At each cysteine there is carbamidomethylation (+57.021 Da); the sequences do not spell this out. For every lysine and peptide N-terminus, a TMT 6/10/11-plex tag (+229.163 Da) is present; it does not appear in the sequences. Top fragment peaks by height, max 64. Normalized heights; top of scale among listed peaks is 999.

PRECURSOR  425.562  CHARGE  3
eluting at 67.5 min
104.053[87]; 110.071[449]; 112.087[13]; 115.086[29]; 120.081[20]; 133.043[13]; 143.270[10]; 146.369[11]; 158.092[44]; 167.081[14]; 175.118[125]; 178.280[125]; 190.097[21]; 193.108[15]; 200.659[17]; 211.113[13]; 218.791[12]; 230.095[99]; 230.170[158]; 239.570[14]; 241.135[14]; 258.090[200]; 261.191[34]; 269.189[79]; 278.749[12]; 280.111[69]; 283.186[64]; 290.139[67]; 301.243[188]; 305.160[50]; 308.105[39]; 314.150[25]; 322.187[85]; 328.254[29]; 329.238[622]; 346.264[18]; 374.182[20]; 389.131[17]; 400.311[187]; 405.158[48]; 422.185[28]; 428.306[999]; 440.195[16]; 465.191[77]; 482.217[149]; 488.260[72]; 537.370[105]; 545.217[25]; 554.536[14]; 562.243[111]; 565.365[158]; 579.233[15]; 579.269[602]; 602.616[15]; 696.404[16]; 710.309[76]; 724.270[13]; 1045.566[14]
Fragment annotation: y1 +R = 175.118 | y2 +F = 322.187 | y3 +C = 482.217 | y4 +P = 579.269 | y4++ = 290.139 | y5 +M = 710.309 | b1 +V = 329.238 | b2 +V = 428.306 | b3 +H = 565.365 | b3++ = 283.186 | b4 +M = 696.404 | y1-NH3 = 158.092 | y2-NH3 = 305.160 | y3-NH3 = 465.191 | y4-NH3 = 562.243 | a1 = 301.243 | a2 = 400.311 | a3 = 537.370 | int PC-CO = 230.095 | int PC = 258.090 | int CF-CO = 280.111 | int CF = 308.105 | int MPC = 389.131 | int PCF = 405.158 | immonium M = 104.053 | immonium H = 110.071 | immonium R-NH3 = 112.087 | immonium F = 120.081 | immonium C(cam) = 133.043 | tag ion = 230.170
Leading candidate: VVHMPCFR [firm]
Modified residues: only the fixed ones
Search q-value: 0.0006

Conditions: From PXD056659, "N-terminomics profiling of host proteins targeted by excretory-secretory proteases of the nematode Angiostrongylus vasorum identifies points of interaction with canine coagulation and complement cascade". Species listed for the study: Canis lupus familiaris and Angiostrongylus vasorum. Sample conditions: material: serum; health: healthy; tmt channels: Angiostrongylus vasorum ESP-treated and PBS control, 5 dogs each; extract: post-polymer N-terminal peptides (TAILS). The protein sample was treated with trypsin for digestion. Precursors were fragmented using HCD; instrument: Orbitrap Fusion Lumos.